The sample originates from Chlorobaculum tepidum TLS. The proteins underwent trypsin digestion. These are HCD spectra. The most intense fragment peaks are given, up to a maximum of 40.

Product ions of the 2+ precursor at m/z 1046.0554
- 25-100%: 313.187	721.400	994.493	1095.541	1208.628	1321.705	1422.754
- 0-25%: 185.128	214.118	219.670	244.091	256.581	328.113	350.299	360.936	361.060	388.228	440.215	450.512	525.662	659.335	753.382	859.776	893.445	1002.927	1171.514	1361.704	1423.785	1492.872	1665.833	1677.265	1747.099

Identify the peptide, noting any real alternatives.
AIQINETLLTTGN[+0.9840]GYLNVR (prob. 98%)

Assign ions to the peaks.
m/z 721.400: y6
m/z 1095.541: y10
m/z 1208.628: y11
m/z 313.187: b3
m/z 994.493: y9
m/z 1321.705: y12
m/z 1422.754: y13
m/z 893.445: y8
m/z 185.128: b2
m/z 1665.833: y15
m/z 753.382: b7-NH3
m/z 388.228: y3
m/z 244.091: int(NE)
m/z 214.118: int(NV)

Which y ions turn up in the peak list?
y3, y6, y8, y9, y10, y11, y12, y13 and y15.